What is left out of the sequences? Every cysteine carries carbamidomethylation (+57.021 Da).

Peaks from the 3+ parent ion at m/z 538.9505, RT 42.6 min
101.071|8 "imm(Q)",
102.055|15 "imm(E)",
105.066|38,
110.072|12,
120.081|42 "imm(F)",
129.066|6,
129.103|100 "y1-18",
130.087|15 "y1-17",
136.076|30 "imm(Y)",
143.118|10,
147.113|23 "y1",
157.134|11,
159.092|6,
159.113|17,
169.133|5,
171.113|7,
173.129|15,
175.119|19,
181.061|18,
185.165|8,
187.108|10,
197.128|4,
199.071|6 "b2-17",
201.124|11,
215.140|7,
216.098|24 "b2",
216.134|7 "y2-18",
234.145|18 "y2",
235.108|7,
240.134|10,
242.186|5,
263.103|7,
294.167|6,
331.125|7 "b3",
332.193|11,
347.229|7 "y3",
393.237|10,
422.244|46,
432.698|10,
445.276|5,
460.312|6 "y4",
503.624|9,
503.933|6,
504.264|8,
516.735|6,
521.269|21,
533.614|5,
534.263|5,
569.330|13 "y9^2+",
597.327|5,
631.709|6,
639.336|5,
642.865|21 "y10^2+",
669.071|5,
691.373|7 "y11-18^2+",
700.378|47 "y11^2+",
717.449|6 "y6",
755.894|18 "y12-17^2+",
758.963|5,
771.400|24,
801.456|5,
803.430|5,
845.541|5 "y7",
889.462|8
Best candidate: SQDFYEKEKLLSK
Est. probability: 99%
Mods: none; Chemical formula: C73H115N17O24; Precursor mass error: -0.3 ppm; Intensity explained: 49%; Bond coverage: 9 of 12; Protein match: NADH dehydrogenase [ubiquinone] 1 alpha subcomplex assembly factor 2 (NDUFAF2, Q8N183); Residues: 102-114; Taxon: Homo sapiens; Residues whose order the peaks leave open: S1-Q2, Y5-E6, E8-K9

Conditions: Sample origin: Homo sapiens. Sample details: strain: K562; material: cytoplasmic fraction; extract: total protein; method: nanoLC-MS/MS Q Exactive Plus, data-dependent; fraction: unfractionated. Enzyme: trypsin. MS/MS fragmentation: HCD.